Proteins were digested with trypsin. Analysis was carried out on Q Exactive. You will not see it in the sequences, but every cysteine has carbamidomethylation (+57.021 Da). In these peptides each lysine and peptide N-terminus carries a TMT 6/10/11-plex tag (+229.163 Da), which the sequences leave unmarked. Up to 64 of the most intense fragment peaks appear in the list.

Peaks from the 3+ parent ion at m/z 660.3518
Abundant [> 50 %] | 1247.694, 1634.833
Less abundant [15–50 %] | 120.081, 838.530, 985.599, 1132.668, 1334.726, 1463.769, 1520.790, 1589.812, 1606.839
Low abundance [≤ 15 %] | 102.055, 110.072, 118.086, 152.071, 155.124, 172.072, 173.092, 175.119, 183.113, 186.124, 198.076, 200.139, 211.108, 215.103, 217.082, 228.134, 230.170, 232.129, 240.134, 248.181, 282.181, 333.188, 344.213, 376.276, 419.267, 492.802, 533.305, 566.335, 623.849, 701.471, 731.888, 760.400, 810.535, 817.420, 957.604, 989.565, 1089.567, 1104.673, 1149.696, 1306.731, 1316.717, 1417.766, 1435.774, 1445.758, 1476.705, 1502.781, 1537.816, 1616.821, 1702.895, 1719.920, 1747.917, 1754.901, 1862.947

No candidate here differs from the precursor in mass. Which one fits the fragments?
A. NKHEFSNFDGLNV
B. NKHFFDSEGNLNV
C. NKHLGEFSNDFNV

B
How many b and y ions does each candidate match? 8 for A, 13 for B and 6 for C.

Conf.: 0.99
Peaks accounted for: 102.055 imm(E); 110.072 imm(H); 118.086 y1; 120.081 imm(F); 172.072 int. GN; 200.139 int. NL-CO; 215.103 y2-NH3; 217.082 int. SE; 228.134 int. NL; 230.170 tag ion; 232.129 y2; 344.213 b1; 701.471 b2; 810.535 a3; 838.530 b3; 957.604 a4; 985.599 b4; 1104.673 a5; 1132.668 b5; 1247.694 b6; 1306.731 a7; 1316.717 b7-H2O; 1334.726 b7; 1435.774 a8; 1445.758 b8-H2O; 1463.769 b8; 1502.781 b9-H2O; 1520.790 b9; 1606.839 a10; 1616.821 b10-H2O; 1634.833 b10; 1719.920 a11; 1747.917 b11